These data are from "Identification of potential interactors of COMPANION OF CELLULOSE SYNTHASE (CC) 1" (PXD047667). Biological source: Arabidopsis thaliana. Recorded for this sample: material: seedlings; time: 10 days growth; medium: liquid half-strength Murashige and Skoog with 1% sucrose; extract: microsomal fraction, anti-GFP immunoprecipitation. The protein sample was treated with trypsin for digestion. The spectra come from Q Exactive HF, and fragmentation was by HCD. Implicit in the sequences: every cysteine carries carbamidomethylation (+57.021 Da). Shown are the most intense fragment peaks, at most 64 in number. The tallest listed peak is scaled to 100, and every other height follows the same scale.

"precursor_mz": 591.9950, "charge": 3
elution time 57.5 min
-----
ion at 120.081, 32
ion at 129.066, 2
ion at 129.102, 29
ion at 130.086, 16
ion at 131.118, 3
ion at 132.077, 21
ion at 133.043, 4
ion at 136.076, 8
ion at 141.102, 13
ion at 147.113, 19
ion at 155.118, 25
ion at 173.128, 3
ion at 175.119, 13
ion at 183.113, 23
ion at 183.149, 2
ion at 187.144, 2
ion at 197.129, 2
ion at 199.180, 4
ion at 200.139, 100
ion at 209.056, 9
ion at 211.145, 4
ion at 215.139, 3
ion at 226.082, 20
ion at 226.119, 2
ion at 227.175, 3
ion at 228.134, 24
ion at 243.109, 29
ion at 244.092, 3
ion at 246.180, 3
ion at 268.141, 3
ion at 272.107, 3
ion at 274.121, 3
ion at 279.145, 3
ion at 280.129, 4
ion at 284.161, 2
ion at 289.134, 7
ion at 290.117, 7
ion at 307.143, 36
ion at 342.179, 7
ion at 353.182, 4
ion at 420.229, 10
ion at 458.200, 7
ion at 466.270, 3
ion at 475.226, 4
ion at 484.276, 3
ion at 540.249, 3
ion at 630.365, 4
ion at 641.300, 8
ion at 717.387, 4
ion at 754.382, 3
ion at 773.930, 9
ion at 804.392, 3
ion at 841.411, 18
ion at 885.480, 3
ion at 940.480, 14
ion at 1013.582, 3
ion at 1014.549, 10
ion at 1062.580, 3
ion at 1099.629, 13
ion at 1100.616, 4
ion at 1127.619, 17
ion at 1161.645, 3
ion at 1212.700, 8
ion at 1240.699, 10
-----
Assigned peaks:
y(1): 147.113
y(2): 307.143
y(3): 420.229
y(5): 630.365
y(8): 1062.580
y(9): 1161.645
y(12)^2+: 717.387
y(13)^2+: 773.930
b(2): 228.134
y(1)-H2O: 129.102
y(1)-NH3: 130.086
y(2)-H2O: 289.134
y(2)-NH3: 290.117
a(2): 200.139
imm. F: 120.081
imm. C(cam): 133.043
Peptide: NILNGTVFREPIICK
Match probability: 0.99
Other candidates: -
Calculated monoisotopic mass: 1772.9607 Da | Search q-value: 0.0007 | Source protein: Cytosolic isocitrate dehydrogenase [NADP] (CICDH, Q9SRZ6) | Protein's organism: Arabidopsis thaliana | Order not shown by the fragments: N1-I2, N4-T6, F8-E10, P11-I12